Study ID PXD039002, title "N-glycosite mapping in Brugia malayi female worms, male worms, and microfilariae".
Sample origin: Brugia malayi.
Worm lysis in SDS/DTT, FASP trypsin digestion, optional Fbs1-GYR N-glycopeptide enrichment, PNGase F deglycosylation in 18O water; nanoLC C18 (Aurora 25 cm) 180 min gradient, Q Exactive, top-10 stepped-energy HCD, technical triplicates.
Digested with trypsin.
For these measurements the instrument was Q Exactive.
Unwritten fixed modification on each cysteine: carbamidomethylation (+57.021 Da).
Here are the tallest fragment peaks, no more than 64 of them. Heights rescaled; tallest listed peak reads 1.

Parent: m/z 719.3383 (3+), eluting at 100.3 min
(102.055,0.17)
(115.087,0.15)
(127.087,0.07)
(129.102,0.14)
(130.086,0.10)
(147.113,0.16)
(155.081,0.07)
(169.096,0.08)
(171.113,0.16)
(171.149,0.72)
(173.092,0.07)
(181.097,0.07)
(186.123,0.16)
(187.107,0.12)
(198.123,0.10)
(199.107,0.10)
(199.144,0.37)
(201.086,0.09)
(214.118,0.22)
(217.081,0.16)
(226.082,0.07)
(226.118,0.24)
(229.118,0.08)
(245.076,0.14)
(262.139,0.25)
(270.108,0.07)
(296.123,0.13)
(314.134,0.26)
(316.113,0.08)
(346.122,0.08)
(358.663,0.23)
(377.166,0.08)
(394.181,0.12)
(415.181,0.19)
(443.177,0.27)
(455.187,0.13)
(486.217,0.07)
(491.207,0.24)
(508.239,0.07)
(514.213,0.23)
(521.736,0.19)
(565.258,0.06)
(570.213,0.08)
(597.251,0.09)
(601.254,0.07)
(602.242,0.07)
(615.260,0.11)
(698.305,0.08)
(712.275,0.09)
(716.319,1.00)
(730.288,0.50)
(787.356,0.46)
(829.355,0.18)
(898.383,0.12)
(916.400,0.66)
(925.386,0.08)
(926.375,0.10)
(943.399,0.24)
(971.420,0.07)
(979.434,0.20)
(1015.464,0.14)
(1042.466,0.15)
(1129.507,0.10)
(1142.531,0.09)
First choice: VVPTDEATDVNVEAPQNDDK
Reliability: very strong, 99%
Formula: C89H142N24O38; Monoisotopic mass: 2154.9917 Da; Share of listed intensity explained: 77%; Taxon: Brugia malayi; Measured neutral mass: 2154.993 Da
Interpreted peaks:
(102.055,0.17) E immonium
(115.087,0.15) n/a
(127.087,0.07) n/a
(129.102,0.14) y1-H2O
(130.086,0.10) y1-NH3
(147.113,0.16) y1
(155.081,0.07) int(AT-H2O)
(169.096,0.08) int(AP)
(171.113,0.16) int(PT-CO)
(171.149,0.72) a2
(173.092,0.07) int(AT)
(181.097,0.07) int(PT-H2O)
(186.123,0.16) int(VN-CO)
(187.107,0.12) n/a
(198.123,0.10) int(PQ-CO)
(199.107,0.10) int(PT)
(199.144,0.37) b2
(201.086,0.09) int(EA)
(214.118,0.22) int(VN)
(217.081,0.16) int(TD)
(226.082,0.07) n/a
(226.118,0.24) int(PQ)
(229.118,0.08) int(VE)
(245.076,0.14) int(DE)
(262.139,0.25) y2
(270.108,0.07) n/a
(296.123,0.13) int(PTD-H2O)
(314.134,0.26) int(PTD)
(316.113,0.08) int(DEA)
(346.122,0.08) int(TDE)
(358.663,0.23) y6(2+)
(377.166,0.08) y3
(394.181,0.12) y7(2+)
(415.181,0.19) n/a
(443.177,0.27) int(PTDE)
(455.187,0.13) int(PQND)
(486.217,0.07) n/a
(491.207,0.24) y4
(508.239,0.07) y9(2+)
(514.213,0.23) int(PTDEA)
(521.736,0.19) n/a
(565.258,0.06) y10(2+)
(570.213,0.08) int(PQNDD)
(597.251,0.09) n/a
(601.254,0.07) y5-H2O
(602.242,0.07) y5-NH3
(615.260,0.11) int(PTDEAT)
(698.305,0.08) y6-H2O
(712.275,0.09) n/a
(716.319,1.00) y6
(730.288,0.50) n/a
(787.356,0.46) y7
(829.355,0.18) n/a
(898.383,0.12) y8-H2O
(916.400,0.66) y8
(925.386,0.08) n/a
(926.375,0.10) n/a
(943.399,0.24) n/a
(971.420,0.07) n/a
(979.434,0.20) y18(2+)
(1015.464,0.14) y9
(1042.466,0.15) n/a
(1129.507,0.10) y10
(1142.531,0.09) n/a